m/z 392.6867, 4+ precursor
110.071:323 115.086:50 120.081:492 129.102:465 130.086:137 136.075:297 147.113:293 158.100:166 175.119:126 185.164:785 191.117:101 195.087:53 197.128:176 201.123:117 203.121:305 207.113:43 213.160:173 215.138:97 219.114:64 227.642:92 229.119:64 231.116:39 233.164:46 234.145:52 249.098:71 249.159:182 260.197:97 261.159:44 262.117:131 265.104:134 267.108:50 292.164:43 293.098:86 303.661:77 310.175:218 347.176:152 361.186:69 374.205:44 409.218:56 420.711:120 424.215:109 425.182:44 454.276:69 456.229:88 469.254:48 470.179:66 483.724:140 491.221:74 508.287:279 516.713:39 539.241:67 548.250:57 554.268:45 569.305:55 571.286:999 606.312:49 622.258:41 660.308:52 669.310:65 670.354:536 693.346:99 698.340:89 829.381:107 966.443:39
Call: MVEIEHMEDGHIK
ID confidence: 99%
Modifications: none | Calculated mass: 1566.7170 Da | Explained intensity: 27% | Cleavages seen: 9 of 12 | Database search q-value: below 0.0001 | Precursor neutral mass: 1566.718 Da
Interpreted peaks:
* 147.113 = y1
* 260.197 = y2
* 454.276 = y4
* 227.642 = y4++
* 569.305 = y5
* 698.340 = y6
* 829.381 = y7
* 966.443 = y8
* 483.724 = y8++
* 548.250 = y9++
* 669.310 = y11++
* 231.116 = b2
* 129.102 = y1-H2O
* 130.086 = y1-NH3
* 539.241 = y9-H2O++
* 660.308 = y11-H2O++
* 203.121 = a2
* 110.071 = H immonium

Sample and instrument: Material from Maribacter sp. MAR_2009_72 was analysed. Recorded for this sample: strain: MAR_2009_72 (DSM 29384); material: cells; medium: HaHa_100V with 0.3 g/L casamino acids; treatment: galactose; dose: 2 g/L; time: harvest at OD600 0.25. The digest was prepared with trypsin. The instrument was Q Exactive HF, and the fragmentation method was HCD.